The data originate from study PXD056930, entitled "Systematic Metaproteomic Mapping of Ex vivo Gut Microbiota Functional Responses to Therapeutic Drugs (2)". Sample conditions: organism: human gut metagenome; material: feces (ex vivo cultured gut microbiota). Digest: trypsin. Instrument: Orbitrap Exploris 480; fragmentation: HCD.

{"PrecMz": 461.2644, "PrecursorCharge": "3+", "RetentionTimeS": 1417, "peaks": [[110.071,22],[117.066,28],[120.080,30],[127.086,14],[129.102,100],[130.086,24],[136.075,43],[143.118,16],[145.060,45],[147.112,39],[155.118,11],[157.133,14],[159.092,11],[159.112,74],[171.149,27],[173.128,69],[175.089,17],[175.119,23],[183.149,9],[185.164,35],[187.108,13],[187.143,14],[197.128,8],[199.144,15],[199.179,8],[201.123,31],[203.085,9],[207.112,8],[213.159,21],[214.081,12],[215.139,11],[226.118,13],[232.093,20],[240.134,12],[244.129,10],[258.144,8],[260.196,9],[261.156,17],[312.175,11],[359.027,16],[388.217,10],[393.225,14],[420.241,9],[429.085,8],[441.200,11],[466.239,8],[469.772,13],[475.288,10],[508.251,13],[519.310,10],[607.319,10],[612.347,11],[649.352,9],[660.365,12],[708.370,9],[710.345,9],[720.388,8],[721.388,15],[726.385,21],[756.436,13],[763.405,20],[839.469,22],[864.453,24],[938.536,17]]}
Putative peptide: SGSLVVINHTINK
Confidence in the match: 0.99
Precursor error: -0.8 ppm
Bond coverage: 10 of 12
Neutral mass: 1380.771 Da
Residues whose order the peaks leave open: S1-G2, T10-I11
Identified fragments: 147.112 is y1 | 261.156 is y2 | 475.288 is y4 | 612.347 is y5 | 726.385 is y6 | 839.469 is y7 | 420.241 is y7^2+ | 938.536 is y8 | 469.772 is y8^2+ | 519.310 is y9^2+ | 145.060 is b2 | 232.093 is b3 | 129.102 is y1-H2O | 130.086 is y1-NH3 | 244.129 is y2-NH3 | 708.370 is y6-H2O | 214.081 is b3-H2O | 117.066 is a2 | 240.134 is int. GSL-H2O | 258.144 is int. GSL | 466.239 is int. INHT | 110.071 is immonium H